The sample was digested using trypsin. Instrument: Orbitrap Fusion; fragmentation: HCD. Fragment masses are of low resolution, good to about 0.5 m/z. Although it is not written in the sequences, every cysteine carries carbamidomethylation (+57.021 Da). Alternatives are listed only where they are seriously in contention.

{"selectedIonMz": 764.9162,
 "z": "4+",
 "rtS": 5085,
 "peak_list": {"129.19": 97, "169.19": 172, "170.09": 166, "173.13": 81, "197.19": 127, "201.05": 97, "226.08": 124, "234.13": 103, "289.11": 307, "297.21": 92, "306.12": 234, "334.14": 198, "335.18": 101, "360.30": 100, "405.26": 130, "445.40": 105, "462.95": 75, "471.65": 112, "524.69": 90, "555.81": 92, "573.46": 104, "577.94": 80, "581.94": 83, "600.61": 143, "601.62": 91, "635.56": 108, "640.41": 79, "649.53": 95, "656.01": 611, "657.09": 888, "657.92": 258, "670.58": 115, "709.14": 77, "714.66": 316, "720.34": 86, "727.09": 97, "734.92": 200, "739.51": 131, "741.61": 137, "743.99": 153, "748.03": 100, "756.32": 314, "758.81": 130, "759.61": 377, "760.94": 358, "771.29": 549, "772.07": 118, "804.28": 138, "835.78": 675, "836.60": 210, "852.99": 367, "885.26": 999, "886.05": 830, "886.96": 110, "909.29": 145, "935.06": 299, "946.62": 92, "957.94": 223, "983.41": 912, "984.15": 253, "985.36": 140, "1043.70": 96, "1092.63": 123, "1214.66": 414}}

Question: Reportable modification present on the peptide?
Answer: No, there is none to report.

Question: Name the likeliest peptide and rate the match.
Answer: WFAPKPYTTPVVELDLRPGGSNLIVMR
Posterior probability: 0.99
Also possible: none close

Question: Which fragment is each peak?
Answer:
289.11  y2-NH3
306.12  y2
334.14  b2
405.26  y3 or b3
445.40  y8++
600.61  y11++
656.01  y18+++
657.09  y12++
709.14  b6-H2O
714.66  y13++
758.81  b13++
771.29  y14++
835.78  y15++
885.26  y16++
946.62  y9
983.41  y18++
1043.70  y10
1092.63  b9
1214.66  y22++

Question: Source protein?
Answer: SRPBCC family protein (KEC54_22905, A0AAX3WCJ0), residues 36 to 62 (other genes whose proteins hold it: 1).

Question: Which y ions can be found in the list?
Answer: y2, y8, y9, y10, y11, y12, y13, y14, y15, y16, y18 and y22.

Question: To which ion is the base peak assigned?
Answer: m/z 885.26 = y16++; the last 16 residues (VELDLRPGGSNLIVMR), charge 2+.

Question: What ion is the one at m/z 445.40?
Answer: Peak m/z 445.40 -> y8++: the last 8 residues (GSNLIVMR), charge 2+.